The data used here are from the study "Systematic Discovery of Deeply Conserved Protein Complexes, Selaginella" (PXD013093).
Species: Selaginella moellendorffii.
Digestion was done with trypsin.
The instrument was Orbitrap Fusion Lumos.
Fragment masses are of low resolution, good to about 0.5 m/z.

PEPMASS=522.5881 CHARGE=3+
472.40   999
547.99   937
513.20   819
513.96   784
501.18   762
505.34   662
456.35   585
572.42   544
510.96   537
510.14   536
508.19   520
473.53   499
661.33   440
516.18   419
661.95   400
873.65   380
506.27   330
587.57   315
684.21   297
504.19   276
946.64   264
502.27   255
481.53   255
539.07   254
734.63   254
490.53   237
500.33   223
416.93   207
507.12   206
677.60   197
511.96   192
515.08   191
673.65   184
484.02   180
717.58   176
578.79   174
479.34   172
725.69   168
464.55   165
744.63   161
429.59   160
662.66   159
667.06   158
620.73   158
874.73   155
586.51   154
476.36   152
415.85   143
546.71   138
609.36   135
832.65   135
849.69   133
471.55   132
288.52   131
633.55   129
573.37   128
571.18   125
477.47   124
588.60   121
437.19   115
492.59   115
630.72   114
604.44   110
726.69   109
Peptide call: HHFTPPDFDPSIR
Conf.: very high
Theoretical neutral mass: 1564.7423 Da | Matched intensity: 20% | Protein match: 2Fe-2S ferredoxin-type domain-containing protein (SELMODRAFT_104354, D8RBK4) | Precursor neutral mass: 1564.742 Da
Peak annotations: y(2) at 288.52, y(4) at 472.40, b(8) 2+ at 490.53, b(9) 2+ at 547.99, y(5) at 587.57, y(5) iso1 at 588.60, b(6) at 717.58, y(6) at 734.63, b(7) at 832.65, y(7) at 849.69, y(8) at 946.64